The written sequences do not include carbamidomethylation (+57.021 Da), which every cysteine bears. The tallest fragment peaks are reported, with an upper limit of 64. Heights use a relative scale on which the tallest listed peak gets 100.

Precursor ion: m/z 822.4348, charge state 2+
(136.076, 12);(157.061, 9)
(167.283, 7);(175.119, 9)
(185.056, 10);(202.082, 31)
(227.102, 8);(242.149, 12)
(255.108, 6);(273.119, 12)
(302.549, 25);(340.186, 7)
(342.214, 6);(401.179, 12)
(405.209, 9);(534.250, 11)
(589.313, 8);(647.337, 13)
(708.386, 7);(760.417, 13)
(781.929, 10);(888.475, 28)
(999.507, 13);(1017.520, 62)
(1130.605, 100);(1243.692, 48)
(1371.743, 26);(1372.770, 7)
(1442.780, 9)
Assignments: 175.119: y1 +R; 405.209: y3 +TE; 534.250: y4 +E; 647.337: y5 +L; 760.417: y6 +L; 888.475: y7 +Q; 1017.520: y8 +E; 1130.605: y9 +L; 1243.692: y10 +I; 1371.743: y11 +Q; 1442.780: y12 +A; 202.082: b2 +NS; 273.119: b3 +A; 401.179: b4 +Q; 999.507: y8-18; 185.056: b2-17; 255.108: b3-18; 242.149: internal-QI
Matches:
1. NSAQILEQLLETER (firm)
Mods: none; Chemical formula: C69H118N20O26; Calculated mass: 1642.8526 Da; Precursor error: +1.5 ppm; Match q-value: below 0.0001; Protein: Interferon-induced guanylate-binding protein 2 (KK1_020546, A0A151UAK4); Location: 893-906

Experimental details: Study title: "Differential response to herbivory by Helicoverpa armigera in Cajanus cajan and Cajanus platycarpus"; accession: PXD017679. Material from Cajanus cajan was analysed. Sample details: material: leaf. Digested with trypsin. The peptides were measured on Q Exactive HF.